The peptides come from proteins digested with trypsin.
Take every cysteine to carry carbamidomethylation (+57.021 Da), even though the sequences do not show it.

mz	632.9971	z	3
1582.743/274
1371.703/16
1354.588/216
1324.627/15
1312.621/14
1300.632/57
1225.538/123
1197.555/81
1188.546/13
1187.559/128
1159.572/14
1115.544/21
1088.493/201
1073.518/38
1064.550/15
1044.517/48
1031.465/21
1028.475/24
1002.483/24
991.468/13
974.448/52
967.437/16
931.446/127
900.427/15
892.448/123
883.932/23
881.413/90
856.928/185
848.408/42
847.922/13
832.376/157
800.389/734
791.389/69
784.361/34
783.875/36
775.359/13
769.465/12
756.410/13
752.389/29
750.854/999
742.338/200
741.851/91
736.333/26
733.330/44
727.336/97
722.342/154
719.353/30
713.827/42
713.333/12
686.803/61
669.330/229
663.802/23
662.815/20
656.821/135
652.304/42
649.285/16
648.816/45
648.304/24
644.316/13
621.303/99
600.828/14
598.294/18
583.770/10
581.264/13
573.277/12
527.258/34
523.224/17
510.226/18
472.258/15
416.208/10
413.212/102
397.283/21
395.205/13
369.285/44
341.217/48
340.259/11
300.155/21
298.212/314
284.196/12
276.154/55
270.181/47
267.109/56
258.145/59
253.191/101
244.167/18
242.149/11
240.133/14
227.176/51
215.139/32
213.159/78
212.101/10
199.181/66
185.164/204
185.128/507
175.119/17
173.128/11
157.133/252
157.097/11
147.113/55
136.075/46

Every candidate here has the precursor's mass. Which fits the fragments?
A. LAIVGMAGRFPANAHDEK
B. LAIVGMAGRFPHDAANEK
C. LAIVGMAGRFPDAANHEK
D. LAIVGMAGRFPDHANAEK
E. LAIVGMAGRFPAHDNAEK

Option C: LAIVGMAGRFPDAANHEK.

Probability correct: 99%
Labelled peaks:
y14^2: 750.85
y15^2: 800.39
b2: 185.13
b3: 298.21
y15-NH3: 1582.74
a2: 157.13
y6: 669.33
internal-IV-CO: 185.16
y14-NH3^2: 742.34
y16^2: 856.93
y13^2: 722.34
y12^2: 656.82
y17^2: 892.45
y3: 413.21
y11^2: 621.30
y14-H2O^2: 741.85
y8: 881.41
internal-IV: 213.16
y15-H2O^2: 791.39
y2-H2O: 258.15
internal-HE: 267.11
y2: 276.15
y1: 147.11
internal-AIVG: 341.22
internal-IVG: 270.18
a4: 369.29
y6-NH3: 652.30
y13-NH3^2: 713.83
y16-NH3^2: 848.41
y7: 784.36
y4: 527.26
y9: 1028.48
y12-NH3^2: 648.30
y17-NH3^2: 883.93
b4: 397.28
y4-NH3: 510.23
y5: 598.29
y16-H2O^2: 847.92
y3-H2O: 395.21
y5-NH3: 581.26
internal-AIV: 284.20
y13-H2O^2: 713.33
internal-VG: 157.10
internal-MAGR: 416.21